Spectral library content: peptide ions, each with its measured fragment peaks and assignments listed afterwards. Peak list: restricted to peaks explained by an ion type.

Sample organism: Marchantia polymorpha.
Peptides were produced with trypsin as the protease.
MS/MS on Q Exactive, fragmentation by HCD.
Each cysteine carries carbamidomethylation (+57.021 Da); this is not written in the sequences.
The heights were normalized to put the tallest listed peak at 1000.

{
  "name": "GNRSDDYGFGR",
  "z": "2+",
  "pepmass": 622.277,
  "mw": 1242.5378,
  "mz_values": [112.087, 120.081, 136.076, 175.120, 530.230, 599.295, 613.772, 645.260, 714.324, 865.344, 916.368],
  "intensity_values": [219, 379, 1000, 343, 290, 1000, 220, 828, 216, 227, 257],
  "assignment": ["imm(R-NH3)", "imm(F)", "imm(Y)", "y1+", "b5+", "y5+", "precursor-NH3++", "b6+", "y6+", "b8+", "y8+"]
}
How sure: near certain, 99%

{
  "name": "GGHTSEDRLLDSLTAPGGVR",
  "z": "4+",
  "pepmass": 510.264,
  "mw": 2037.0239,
  "mz_values": [110.072, 175.119, 234.099, 243.146, 252.109, 278.665, 331.209, 353.157, 388.231, 468.260, 485.284, 533.769, 534.270, 556.320, 582.271, 591.282, 625.793, 634.798, 657.368, 682.331, 691.342, 732.859],
  "intensity_values": [209, 126, 55, 996, 149, 51, 62, 83, 400, 57, 1000, 58, 68, 144, 63, 219, 232, 475, 98, 66, 77, 195],
  "assignment": ["imm(H)", "y1+", "b3-H2O+", "y5++", "b3+", "y6++", "y3+", "b4+", "y4+", "y5-NH3+", "y5+", "b10++", "b10++ 13C", "y6+", "b11-H2O++", "b11++", "b12-H2O++", "b12++", "y7+", "b13-H2O++", "b13++", "b14-H2O++"]
}
How sure: near certain, 99%